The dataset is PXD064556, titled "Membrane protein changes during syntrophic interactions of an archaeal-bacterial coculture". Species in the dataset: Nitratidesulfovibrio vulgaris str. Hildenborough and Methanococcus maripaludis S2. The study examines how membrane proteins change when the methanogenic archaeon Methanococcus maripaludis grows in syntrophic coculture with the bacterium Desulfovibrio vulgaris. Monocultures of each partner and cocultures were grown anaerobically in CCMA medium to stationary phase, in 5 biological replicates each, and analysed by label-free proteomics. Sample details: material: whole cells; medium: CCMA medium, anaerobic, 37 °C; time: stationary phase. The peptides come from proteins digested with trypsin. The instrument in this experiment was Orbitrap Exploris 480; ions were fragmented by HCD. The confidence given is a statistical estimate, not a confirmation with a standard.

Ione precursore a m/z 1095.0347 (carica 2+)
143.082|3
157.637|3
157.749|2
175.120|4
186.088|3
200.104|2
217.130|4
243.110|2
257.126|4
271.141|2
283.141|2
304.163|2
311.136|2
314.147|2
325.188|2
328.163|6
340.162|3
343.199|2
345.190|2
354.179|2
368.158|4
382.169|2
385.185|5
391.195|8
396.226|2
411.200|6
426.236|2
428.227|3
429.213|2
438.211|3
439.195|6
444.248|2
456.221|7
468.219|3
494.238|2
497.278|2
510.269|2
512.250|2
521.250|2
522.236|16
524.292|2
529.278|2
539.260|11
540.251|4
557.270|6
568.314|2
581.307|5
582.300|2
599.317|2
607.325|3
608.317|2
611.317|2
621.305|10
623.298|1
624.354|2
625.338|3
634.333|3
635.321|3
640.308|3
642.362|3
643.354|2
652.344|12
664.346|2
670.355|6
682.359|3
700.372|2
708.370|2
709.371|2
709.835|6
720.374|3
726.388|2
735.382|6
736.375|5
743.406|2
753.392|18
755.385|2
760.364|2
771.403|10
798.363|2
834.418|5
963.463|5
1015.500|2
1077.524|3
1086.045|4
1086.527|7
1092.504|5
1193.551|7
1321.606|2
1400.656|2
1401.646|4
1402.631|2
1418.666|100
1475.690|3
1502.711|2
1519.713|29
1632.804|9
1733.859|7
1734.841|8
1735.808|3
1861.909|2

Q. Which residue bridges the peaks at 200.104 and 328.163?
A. gap=128.059; residue=glutamine (Q); residue mass=128.059

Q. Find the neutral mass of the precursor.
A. 2188.055 Da [(m/z − 1.00728) × 2].

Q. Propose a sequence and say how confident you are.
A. AAGQGATLTPQTEENVVMSER
Estimated confidence: 99%
Other possibilities: -

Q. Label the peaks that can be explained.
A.
143.082	b2
175.120	y1
186.088	internal-GQ
200.104	b3
243.110	internal-GQG
257.126	internal-AGQ
304.163	y2
311.136	b4-NH3
314.147	internal-AGQG
328.163	b4
343.199	internal-GATL
368.158	b5-NH3
385.185	b5
391.195	y3
428.227	a6
438.211	b6-H2O
439.195	b6-NH3
456.221	b6
522.236	y4
529.278	a7
539.260	b7-H2O
557.270	b7
621.305	y5
642.362	a8
652.344	b8-H2O
670.355	b8
709.835	y12++
720.374	y6
743.406	a9
753.392	b9-H2O
760.364	y13++
771.403	b9
834.418	y7
963.463	y8
1086.527	precursor-NH3++
1092.504	y9
1193.551	y10
1321.606	y11
1400.656	y12-H2O
1401.646	y12-NH3
1418.666	y12
1519.713	y13
1632.804	y14
1733.859	y15
1861.909	y17